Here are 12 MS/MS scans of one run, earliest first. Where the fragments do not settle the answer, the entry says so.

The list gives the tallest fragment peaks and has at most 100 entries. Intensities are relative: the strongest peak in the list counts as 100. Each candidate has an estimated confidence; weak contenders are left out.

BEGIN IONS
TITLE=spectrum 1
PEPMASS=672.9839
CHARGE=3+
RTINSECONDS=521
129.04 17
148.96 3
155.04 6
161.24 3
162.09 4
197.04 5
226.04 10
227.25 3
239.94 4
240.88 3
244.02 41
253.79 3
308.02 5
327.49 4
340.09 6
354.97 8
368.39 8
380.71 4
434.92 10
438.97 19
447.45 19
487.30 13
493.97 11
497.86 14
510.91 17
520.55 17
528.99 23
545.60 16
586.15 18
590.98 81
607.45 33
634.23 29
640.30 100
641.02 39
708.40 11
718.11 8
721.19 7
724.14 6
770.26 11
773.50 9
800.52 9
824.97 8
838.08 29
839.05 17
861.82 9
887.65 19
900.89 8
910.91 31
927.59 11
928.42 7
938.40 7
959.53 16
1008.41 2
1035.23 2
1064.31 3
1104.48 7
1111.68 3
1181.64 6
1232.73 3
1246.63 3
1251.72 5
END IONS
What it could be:
#1 VPGNSS[+79.9663]KSPRPEDNVEPK | weak
#2 VPGNS[+79.9663]SKSPRPEDNVEPK | very weak
#3 VPGNSSKS[+79.9663]PRPEDNVEPK | very weak
The doubt is over which residue is modified.
Peak labels, taking the likeliest candidate:
640.30 → precursor-H3PO4(3+)
590.98 → y10(2+)
244.02 → y2
607.45 → y16(3+) or y17-H3PO4(3+)
910.91 → y16(2+)
634.23 → y11(2+)
887.65 → b16(2+)
586.15 → y5
129.04 → y1-H2O
545.60 → b10(2+) or b11-H3PO4(2+)
959.53 → y17(2+)
226.04 → a3 or y2-H2O
861.82 → y16-H3PO4(2+)
354.97 → y3-H2O
340.09 → a4
724.14 → b14-H3PO4(2+)
197.04 → b2

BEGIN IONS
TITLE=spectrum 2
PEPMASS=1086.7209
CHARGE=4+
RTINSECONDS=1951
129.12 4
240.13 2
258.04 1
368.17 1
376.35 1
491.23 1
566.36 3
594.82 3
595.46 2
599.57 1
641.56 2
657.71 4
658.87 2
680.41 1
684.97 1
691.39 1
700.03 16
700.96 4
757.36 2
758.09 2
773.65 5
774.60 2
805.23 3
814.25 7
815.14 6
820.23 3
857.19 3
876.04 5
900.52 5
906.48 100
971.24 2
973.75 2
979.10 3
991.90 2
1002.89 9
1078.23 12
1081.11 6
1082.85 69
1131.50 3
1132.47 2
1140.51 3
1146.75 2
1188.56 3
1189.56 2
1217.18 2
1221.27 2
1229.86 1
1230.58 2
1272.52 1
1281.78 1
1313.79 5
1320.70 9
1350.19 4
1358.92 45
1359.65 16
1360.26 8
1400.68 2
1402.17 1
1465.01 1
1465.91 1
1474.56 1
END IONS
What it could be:
#1 QEKPVN[+0.9840]GEDKGDSGVDTQNSEGNADEEDPLGPNCYYDKTK | moderate
#2 QEKPVNGEDKGDSGVDTQNSEGN[+0.9840]ADEEDPLGPNCYYDKTK | very weak
#3 QEKPVNGEDKGDSGVDTQN[+0.9840]SEGNADEEDPLGPNCYYDKTK | very weak
The doubt is over which residue is modified.
Peak labels, taking the likeliest candidate:
700.03 → y12(2+)
1320.70 → y37(3+)
129.12 → y1-H2O
594.82 → y10(2+)
1131.50 → y9
1188.56 → y10
566.36 → y9(2+)
1189.56 → y10 isotope
1132.47 → y9 isotope

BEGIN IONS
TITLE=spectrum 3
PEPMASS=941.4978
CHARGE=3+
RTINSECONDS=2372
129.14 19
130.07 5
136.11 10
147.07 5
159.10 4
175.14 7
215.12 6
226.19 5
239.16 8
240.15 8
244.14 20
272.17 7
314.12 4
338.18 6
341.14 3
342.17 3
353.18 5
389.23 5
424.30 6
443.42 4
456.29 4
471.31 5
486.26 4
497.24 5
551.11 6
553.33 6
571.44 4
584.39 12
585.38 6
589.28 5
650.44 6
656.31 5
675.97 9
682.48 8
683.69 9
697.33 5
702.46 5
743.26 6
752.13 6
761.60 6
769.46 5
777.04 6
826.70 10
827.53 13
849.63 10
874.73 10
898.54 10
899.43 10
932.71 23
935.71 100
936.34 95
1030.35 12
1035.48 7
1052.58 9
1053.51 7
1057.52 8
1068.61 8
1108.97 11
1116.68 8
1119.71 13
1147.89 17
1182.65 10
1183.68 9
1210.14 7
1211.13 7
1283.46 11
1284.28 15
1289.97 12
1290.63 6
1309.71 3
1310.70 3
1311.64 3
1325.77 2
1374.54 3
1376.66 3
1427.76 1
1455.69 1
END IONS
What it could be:
#1 QKFSDLKLN[+0.9840]GPQDHNHLLYSTIPR | weak
#2 QKFSDLKLNGPQDHNHLLYSTIPR isolated at M+1 | very weak
Deamidation and a 13C precursor both add about 1 Da.
Peak labels, taking the likeliest candidate:
935.71 → precursor-H2O(3+)
244.14 → y4(2+)
129.14 → b2(2+)
1108.97 → y19(2+)
1283.46 → y22(2+)
874.73 → y15(2+)
136.11 → Y immonium
849.63 → y7
1052.58 → y18(2+)
675.97 → y11(2+)
240.15 → b2-NH3
1116.68 → b19-H2O(2+)
239.16 → b2-H2O
1057.52 → b9-H2O
272.17 → y2
1210.14 → y21(2+)
175.14 → y1
424.30 → b7(2+)
589.28 → b5-NH3
486.26 → y4
1455.69 → b13-NH3

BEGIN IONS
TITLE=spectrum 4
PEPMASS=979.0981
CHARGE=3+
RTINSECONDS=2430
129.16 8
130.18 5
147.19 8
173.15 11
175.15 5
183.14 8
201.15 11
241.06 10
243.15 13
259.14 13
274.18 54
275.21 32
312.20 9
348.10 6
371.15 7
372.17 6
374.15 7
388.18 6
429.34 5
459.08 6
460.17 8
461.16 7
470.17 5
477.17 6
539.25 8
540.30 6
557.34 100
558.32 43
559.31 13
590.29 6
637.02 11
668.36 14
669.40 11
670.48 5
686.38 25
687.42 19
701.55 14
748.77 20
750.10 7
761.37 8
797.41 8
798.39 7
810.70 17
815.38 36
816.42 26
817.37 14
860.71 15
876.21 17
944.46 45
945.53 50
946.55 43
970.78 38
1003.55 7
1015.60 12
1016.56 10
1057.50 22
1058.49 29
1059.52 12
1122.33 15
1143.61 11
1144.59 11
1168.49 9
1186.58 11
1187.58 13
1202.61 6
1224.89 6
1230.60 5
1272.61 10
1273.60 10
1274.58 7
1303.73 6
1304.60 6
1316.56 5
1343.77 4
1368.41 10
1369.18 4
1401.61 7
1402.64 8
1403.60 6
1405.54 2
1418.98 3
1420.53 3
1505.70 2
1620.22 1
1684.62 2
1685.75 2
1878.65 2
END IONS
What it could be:
#1 VTEGTIREEQEECDEELEEEPGQGAK isolated at M+1 | moderate
#2 VTEGTIREEQ[+0.9840]EECDEELEEEPGQGAK | very weak
Deamidation and a 13C precursor both add about 1 Da.
Peak labels, taking the likeliest candidate:
557.34 → y6
944.46 → y9
558.32 → y6 isotope
815.38 → y8
275.21 → y3
686.38 → y7
1057.50 → y10
810.70 → b14(2+) or y21-H2O(3+)
701.55 → b12(2+)
668.36 → y7-H2O
1015.60 → b9
1143.61 → b10
637.02 → b11(2+)
173.15 → a2
201.15 → b2
1186.58 → y11
1016.56 → b9 isotope
1272.61 → b11
1168.49 → y11-H2O
312.20 → b3-H2O
460.17 → y5 or a5
183.14 → b2-H2O
539.25 → y6-H2O
129.16 → y1-H2O
147.19 → y1
797.41 → y8-H2O
1401.61 → b12
470.17 → b5-H2O

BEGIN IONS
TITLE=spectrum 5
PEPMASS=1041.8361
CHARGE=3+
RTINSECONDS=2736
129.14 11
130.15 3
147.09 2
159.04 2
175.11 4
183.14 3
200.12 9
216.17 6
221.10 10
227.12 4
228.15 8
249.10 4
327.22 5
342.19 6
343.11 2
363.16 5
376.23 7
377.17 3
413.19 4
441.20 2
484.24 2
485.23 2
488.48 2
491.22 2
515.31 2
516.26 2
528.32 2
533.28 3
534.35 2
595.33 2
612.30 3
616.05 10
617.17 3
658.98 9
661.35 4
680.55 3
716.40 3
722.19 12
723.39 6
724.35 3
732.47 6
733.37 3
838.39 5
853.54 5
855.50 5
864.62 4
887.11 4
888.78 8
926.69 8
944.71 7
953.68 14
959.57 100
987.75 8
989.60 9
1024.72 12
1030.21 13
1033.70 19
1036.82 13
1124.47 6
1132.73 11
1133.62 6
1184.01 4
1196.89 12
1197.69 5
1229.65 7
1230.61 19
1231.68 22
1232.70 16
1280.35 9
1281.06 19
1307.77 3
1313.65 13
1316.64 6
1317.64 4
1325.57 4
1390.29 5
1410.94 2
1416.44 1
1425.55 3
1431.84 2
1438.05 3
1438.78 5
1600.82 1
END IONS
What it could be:
#1 TFPEDAAKEFTPDEVSKPTANDIKDGGSR isolated at M+1 | strong
Molecular formula: C134H208N36O50
Peak labels:
1231.68 → y23(2+)
1230.61 → y12
616.05 → y12(2+)
221.10 → a2
989.60 → b9
658.98 → b12-H2O(2+)
376.23 → y4
175.11 → y1
249.10 → b2
661.35 → b6
377.17 → y4 isotope
491.22 → y5

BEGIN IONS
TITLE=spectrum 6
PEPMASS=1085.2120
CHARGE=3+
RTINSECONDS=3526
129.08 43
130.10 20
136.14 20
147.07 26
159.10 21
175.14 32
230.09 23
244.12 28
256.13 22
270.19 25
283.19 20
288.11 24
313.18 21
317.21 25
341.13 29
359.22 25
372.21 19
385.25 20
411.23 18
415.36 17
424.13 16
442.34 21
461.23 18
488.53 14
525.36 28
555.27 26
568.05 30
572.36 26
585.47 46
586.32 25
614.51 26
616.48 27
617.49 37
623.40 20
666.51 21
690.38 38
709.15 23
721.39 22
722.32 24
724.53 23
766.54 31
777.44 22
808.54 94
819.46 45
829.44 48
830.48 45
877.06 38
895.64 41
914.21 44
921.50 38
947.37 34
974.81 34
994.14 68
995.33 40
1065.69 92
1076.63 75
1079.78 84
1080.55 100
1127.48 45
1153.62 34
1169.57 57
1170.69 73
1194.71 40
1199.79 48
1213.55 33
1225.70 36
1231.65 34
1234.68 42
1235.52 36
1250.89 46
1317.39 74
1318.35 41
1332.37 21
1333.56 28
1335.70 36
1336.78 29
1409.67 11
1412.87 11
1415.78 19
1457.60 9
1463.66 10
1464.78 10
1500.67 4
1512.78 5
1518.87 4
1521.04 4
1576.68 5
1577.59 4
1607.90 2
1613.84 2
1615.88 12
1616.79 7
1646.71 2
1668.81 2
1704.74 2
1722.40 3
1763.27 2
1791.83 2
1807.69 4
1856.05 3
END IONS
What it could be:
#1 DLTQAKN[+0.9840]GFSSVQATQLQTTQSVEGATGSAVK | very weak
#2 DLTQ[+0.9840]AKNGFSSVQATQLQTTQSVEGATGSAVK | very weak
The doubt is over which residue is modified.
Peak labels, taking the likeliest candidate:
829.44 → b8
819.46 → y9
129.08 → y1-H2O
1234.68 → y13
690.38 → y8
1335.70 → y14
1235.52 → y13 isotope
1231.65 → b12-H2O
1213.55 → y24(2+)
1336.78 → y14 isotope
616.48 → y7-NH3 or b12-H2O(2+)
147.07 → y1
317.21 → y3
159.10 → y3(2+)
461.23 → y5
415.36 → b8(2+)
1464.78 → y15 isotope
1463.66 → y15
1576.68 → y16
1577.59 → y16 isotope
1704.74 → y17

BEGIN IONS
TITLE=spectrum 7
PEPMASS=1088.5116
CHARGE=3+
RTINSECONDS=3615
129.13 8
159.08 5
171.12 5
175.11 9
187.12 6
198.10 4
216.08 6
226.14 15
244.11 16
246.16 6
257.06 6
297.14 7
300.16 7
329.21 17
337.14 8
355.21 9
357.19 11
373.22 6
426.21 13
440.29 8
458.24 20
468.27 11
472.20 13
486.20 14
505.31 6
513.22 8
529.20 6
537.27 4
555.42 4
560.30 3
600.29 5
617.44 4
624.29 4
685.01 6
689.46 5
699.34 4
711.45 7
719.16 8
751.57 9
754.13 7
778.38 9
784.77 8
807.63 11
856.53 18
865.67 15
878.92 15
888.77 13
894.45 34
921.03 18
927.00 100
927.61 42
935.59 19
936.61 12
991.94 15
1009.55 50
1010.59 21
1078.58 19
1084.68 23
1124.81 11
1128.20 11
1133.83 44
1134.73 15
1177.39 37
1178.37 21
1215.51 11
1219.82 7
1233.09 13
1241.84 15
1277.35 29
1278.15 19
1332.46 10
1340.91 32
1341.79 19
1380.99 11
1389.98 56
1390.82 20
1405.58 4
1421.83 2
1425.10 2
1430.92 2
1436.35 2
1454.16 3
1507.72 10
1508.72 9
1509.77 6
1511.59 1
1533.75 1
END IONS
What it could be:
#1 GEGLEPQAESPSVLGTPISTHS[+79.9663]PPSQQPEAR | strong
Molecular formula: C135H216N39O53P; Precursor mass error: -0.4 ppm
Peak labels:
927.00 → y26(3+)
1389.98 → y26(2+)
1009.55 → y9
1133.83 → y21(2+)
1177.39 → y22(2+)
1340.91 → y26-H3PO4(2+) or y25(2+)
1277.35 → y24(2+)
1010.59 → y9 isotope
458.24 → a5
935.59 → y17(2+)
1078.58 → y10-H3PO4 or b11-NH3
856.53 → y15(2+)
329.21 → a4
244.11 → b3
991.94 → y18(2+)
1241.84 → y23(2+)
226.14 → b3-H2O
486.20 → b5
472.20 → y4
807.63 → y15-H3PO4(2+)
468.27 → b5-H2O
1215.51 → y11-H3PO4
357.19 → b4
1128.20 → b22(2+) or y22-H3PO4(2+)
751.57 → y13(2+)
175.11 → y1
1219.82 → b25-H3PO4(2+)
187.12 → b2
246.16 → y2
505.31 → y9(2+)
216.08 → a3
159.08 → a2
600.29 → y5
624.29 → y17(3+)
1405.58 → y27-H3PO4(2+)
1454.16 → y27(2+)

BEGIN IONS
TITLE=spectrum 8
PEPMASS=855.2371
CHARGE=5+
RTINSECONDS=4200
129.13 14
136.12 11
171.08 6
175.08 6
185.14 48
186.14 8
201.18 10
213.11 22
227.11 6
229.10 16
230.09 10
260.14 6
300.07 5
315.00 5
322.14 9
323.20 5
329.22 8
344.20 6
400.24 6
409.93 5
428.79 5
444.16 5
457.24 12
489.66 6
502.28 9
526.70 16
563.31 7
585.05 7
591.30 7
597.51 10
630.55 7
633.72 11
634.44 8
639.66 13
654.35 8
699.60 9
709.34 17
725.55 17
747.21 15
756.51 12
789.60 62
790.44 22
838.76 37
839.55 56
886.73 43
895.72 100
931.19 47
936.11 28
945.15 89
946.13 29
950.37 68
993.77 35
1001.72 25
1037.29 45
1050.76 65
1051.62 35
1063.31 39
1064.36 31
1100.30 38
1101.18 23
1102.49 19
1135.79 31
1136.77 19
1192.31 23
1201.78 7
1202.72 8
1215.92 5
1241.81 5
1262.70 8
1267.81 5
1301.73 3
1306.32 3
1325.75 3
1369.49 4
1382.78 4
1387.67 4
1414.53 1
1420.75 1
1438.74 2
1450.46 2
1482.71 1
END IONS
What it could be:
#1 VIPDSDAHRAGLQEGDQVLAVNDVDFQDIEHSKAVEILK isolated at M+1 | moderate
Peak labels:
895.72 → b17(2+)
945.15 → b18(2+)
1050.76 → y18(2+)
185.14 → a2
1037.29 → b20(2+)
886.73 → y15(2+)
1100.30 → y19(2+)
993.77 → y17(2+)
1135.79 → y20(2+)
936.11 → y16(2+) or b18-H2O(2+)
1001.72 → b19(2+)
213.11 → b2
1102.49 → b11-NH3
129.13 → y1-H2O
502.28 → y4
654.35 → y6-H2O
260.14 → y2
1215.92 → y33(3+)
1382.78 → y25-H2O(2+)

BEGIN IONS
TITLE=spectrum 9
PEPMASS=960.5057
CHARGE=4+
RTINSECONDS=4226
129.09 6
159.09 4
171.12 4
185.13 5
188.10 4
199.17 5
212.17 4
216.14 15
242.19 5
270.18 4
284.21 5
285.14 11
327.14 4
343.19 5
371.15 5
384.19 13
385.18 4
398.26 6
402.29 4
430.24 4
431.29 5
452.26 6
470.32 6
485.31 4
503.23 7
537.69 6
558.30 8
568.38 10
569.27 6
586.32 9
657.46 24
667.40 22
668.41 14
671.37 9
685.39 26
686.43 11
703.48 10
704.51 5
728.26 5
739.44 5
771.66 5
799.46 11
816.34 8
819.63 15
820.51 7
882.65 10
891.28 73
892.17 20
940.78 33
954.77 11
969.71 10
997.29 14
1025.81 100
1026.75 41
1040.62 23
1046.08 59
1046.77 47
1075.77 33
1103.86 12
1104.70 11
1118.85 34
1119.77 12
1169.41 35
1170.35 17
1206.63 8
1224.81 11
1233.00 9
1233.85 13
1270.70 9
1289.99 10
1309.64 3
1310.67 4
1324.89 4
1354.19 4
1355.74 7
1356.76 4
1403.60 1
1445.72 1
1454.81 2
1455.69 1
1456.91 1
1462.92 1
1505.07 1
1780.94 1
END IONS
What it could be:
#1 NTSVTTVPNMSQLQTSVGIVPTQAIATGPTADPEKRK isolated at M+1 | moderate
#2 NTSVTTVPNMSQLQTSVGIVPTQ[+0.9840]AIATGPTADPEKRK | very weak
Deamidation and a 13C precursor both add about 1 Da.
Peak labels, taking the likeliest candidate:
1025.81 → y20(2+)
891.28 → y17(2+)
1046.08 → y30(3+)
1169.41 → y23(2+)
1118.85 → y22(2+)
940.78 → y18(2+)
685.39 → b7-H2O
657.46 → y5
216.14 → b2
997.29 → y19(2+)
384.19 → b4-H2O
686.43 → b7-H2O isotope
285.14 → b3-H2O or y2-H2O
703.48 → b7
1289.99 → y25(2+)
969.71 → y28-H2O(3+)
1233.00 → y24(2+)
586.32 → b6-H2O
1270.70 → y12
503.23 → b5
1355.74 → b13-H2O
129.09 → y1-H2O
704.51 → b7 isotope
199.17 → b2-NH3
431.29 → y3
1356.76 → b13-H2O isotope
485.31 → b5-H2O
402.29 → b4
188.10 → a2
1454.81 → y14
1455.69 → y14 isotope
1780.94 → y17

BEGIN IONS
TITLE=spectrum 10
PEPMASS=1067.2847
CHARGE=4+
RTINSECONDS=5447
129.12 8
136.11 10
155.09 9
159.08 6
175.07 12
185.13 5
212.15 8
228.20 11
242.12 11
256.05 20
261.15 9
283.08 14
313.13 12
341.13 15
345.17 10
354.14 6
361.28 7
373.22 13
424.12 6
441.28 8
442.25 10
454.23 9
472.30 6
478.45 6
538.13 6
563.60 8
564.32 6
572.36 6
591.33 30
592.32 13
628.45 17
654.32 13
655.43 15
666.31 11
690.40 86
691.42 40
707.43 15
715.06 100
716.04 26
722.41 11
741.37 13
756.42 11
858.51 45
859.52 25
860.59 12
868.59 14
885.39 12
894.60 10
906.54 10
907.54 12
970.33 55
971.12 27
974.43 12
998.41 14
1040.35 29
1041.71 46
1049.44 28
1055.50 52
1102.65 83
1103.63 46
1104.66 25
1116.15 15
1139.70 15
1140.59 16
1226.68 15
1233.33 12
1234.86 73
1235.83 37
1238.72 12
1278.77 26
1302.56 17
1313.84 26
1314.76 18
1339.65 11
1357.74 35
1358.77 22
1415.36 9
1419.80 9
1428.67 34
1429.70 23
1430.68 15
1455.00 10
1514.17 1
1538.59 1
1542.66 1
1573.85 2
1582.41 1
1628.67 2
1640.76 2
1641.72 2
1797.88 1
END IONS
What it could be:
#1 [+43.0058]-AQVLHVPAPFPGTPGQASPAAFPSKEPDPPYSVETPYGYR | very weak
Peak labels:
715.06 → y12(2+)
1234.86 → y22(2+)
970.33 → y27(3+)
1055.50 → y30(3+)
1041.71 → y18(2+)
1428.67 → y12
1313.84 → y24(2+) or b26(2+)
1429.70 → y12 isotope
655.43 → y5
885.39 → y7
175.07 → y1
756.42 → y6
228.20 → b4(2+)
666.31 → y11(2+)
136.11 → Y immonium
1455.00 → y27(2+)
1419.80 → b28(2+)
564.32 → a5
1641.72 → b32(2+)
1640.76 → y14

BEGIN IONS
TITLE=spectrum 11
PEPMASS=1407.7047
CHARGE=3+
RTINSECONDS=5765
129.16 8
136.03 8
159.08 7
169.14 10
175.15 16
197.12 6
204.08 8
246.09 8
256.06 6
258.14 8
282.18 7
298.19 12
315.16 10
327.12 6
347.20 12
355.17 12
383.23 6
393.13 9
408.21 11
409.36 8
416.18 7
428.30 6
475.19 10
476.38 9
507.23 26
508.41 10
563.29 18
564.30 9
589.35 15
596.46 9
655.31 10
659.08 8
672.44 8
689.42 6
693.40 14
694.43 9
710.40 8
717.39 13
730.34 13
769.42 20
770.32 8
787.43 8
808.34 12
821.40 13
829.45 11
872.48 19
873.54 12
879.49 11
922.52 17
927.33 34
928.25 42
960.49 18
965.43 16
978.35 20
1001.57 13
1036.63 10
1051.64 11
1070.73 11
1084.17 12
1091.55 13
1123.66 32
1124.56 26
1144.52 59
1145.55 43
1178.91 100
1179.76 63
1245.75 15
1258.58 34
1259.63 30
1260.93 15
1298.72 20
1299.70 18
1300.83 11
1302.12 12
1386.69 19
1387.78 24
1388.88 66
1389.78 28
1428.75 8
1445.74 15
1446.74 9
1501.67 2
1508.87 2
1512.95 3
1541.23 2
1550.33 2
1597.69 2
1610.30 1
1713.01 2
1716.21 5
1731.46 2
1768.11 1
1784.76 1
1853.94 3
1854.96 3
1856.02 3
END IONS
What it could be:
#1 SAPVPVTTQQNPPGAPPNVVWQTPLAWQN[+0.9840]PSGWQNQTAR | weak
#2 SAPVPVTTQQNPPGAPPNVVWQTPLAWQ[+0.9840]NPSGWQNQTAR | very weak
The doubt is over which residue is modified.
Peak labels, taking the likeliest candidate:
1388.88 → y24(2+)
1144.52 → y10
1145.55 → y10 isotope
928.25 → y16(2+)
927.33 → b19(2+)
1123.66 → b11
1259.63 → y11
1124.56 → b11 isotope
1387.78 → y12
960.49 → y8
175.15 → y1
1445.74 → b15
589.35 → y5
717.39 → y6
347.20 → y3
355.17 → b4
879.49 → y15(2+)
475.19 → y4
1446.74 → b15 isotope
1428.75 → b15-NH3
787.43 → y13(2+)
246.09 → y2
256.06 → b3

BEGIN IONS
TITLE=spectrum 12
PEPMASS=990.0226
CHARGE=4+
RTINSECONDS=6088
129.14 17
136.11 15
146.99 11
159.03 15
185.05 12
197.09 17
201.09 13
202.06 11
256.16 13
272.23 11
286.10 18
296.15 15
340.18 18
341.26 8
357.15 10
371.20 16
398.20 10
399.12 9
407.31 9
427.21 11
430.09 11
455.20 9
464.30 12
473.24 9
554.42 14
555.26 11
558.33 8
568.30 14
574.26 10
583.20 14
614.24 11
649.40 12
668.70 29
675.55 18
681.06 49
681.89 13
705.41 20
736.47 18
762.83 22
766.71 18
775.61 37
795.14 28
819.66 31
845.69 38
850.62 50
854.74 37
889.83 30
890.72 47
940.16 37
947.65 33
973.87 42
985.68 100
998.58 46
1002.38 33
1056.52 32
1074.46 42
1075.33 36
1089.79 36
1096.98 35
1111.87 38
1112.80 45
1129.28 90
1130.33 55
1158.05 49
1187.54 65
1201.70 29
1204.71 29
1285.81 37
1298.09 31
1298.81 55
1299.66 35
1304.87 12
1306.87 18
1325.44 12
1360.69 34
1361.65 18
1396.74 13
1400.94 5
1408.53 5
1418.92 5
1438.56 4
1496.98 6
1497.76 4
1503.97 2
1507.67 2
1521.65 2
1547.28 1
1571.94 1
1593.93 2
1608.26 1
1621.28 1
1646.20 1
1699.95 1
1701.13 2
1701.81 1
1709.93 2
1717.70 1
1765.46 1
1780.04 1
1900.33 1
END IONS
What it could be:
#1 GLDISHISQRLESLSAATTFEPLEPVKDTDIQGFLK isolated at M+1 | strong
Molecular formula: C176H283N45O58
Peak labels:
1129.28 → b21(2+)
1298.81 → b24(2+)
850.62 → y15(2+)
681.06 → y12(2+)
1158.05 → y31(3+)
1074.46 → y29(3+)
775.61 → b14(2+)
854.74 → b16(2+)
1089.79 → y19(2+)
1360.69 → y12
889.83 → b17(2+)
705.41 → y6
736.47 → b7
286.10 → b3
1361.65 → y12 isotope
675.55 → b12(2+)
129.14 → y1-H2O
371.20 → a4
554.42 → b10(2+)
1396.74 → b26(2+)
464.30 → y4
146.99 → y1
574.26 → y5-H2O
407.31 → y3
1418.92 → b13-H2O
1699.95 → y15

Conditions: Source organism: Mus musculus. Recorded for this sample: strain: TX1072 female embryonic stem cell line or derived clone; material: embryonic stem cell nuclear extract; extract: anti-FLAG immunoprecipitation, on-bead digest. Enzyme: trypsin. The fragmentation method was HCD, and the measurements were made on Orbitrap Fusion. Fragments were measured at unit resolution, so match them within 0.5 m/z.